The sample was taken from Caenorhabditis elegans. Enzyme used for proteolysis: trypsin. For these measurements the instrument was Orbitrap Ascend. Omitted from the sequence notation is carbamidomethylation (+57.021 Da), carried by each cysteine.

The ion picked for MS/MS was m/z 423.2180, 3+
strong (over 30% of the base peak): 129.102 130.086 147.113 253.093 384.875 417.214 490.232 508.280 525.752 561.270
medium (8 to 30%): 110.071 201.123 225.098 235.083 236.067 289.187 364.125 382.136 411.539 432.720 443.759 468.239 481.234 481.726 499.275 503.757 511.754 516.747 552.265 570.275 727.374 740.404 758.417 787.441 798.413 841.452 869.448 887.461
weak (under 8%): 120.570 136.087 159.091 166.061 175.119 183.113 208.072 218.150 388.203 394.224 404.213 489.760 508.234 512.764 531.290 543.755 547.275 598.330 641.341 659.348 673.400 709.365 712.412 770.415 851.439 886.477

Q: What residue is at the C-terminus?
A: Lysine, symbol K.

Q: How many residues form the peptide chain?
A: It has 11 residues.

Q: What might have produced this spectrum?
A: DHEVNIRDAAK (prob. 99%)

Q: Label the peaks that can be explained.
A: 110.07 is imm. H | 129.10 is y1-H2O | 130.09 is y1-NH3 | 147.11 is y1 | 201.12 is y2-NH3 | 218.15 is y2 | 225.10 is a2 | 235.08 is b2-H2O | 253.09 is b2 | 289.19 is y3 | 364.13 is b3-H2O | 382.14 is b3 | 384.88 is y10+++ | 394.22 is y7++ | 404.21 is y4 | 417.21 is precursor-H2O+++ | 432.72 is b7++ | 443.76 is y8++ | 490.23 is b8++ | 499.28 is y9-H2O++ | 508.28 is y9++ | 516.75 is b9-H2O++ | 525.75 is b9++ | 552.27 is b10-H2O++ | 561.27 is b10++ | 673.40 is y6 | 770.42 is y7-NH3 | 787.44 is y7